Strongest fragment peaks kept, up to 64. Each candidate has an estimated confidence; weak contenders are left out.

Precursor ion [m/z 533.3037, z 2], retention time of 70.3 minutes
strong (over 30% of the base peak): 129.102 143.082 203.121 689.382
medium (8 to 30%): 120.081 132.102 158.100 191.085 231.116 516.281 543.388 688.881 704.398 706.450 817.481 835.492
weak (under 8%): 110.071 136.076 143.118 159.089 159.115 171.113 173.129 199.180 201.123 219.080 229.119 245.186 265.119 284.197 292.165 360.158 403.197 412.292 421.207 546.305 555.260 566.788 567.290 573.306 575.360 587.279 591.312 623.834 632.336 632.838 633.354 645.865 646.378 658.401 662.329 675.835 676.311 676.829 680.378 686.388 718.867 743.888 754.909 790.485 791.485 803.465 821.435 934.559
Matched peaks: {"y1 +L": 132.102, "y2 +L": 245.186, "y5 +KLG": 543.388, "y6 +Y": 706.450, "y7 +E": 835.492, "y8 +V": 934.559, "b2 +MV": 231.116, "b3 +E": 360.158, "y3-H2O": 284.197, "y7-H2O": 817.481, "a2": 203.121, "internal EYK-H2O": 403.197, "internal KLGL": 412.292, "internal EYK": 421.207, "imm. Y": 136.076}
Match: MVEYKLGLL
Conf.: confident, 99%
PTMs: none
Chemical formula: C50H84N10O13S
Explained intensity: 39%
Backbone bonds with an ion: 6 of 8
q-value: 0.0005
Source protein: Proteasome maturation protein (POMP, Q9Y244)
Precursor neutral mass: 1064.593 Da
Residues the ladder does not order: K5-G7

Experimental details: Species in the dataset: Escherichia coli and Homo sapiens. Sample details: strain: A549; material: cells. Enzyme field: none; sample not digested. Spectra were acquired by HCD fragmentation; the instrument was Orbitrap Exploris 480.